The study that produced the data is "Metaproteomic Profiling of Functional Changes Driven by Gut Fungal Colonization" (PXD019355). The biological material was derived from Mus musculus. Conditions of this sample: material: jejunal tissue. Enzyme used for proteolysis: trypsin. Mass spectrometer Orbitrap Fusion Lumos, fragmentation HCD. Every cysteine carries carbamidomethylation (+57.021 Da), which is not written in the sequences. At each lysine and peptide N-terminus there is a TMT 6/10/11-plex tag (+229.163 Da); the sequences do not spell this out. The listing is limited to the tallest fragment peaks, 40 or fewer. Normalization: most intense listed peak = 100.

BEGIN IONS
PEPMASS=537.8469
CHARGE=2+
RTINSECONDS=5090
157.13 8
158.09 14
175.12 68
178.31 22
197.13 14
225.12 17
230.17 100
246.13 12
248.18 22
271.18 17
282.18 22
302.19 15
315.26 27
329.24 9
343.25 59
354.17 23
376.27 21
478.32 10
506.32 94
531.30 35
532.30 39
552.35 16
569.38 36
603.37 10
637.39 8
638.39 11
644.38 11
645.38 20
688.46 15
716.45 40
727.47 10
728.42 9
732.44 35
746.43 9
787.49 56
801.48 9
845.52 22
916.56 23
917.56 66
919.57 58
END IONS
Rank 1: LYPIAIR (probable)
Modified residues: only the fixed ones | Elemental formula: C49[13C]4H88N11[15N]O11 | Backbone bonds with an ion: 6 of 6 | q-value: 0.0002 | Measured neutral mass: 1073.679 Da | Residues whose order the peaks leave open: none
Fragment ions:
- 158.09: y1-17
- 175.12: y1
- 230.17: intact tag
- 271.18: y2-17
- 282.18: internal PIA
- 315.26: a1
- 343.25: b1
- 478.32: a2
- 506.32: b2
- 552.35: y5-17
- 569.38: y5
- 603.37: b3
- 688.46: a4
- 716.45: b4
- 732.44: y6
- 787.49: b5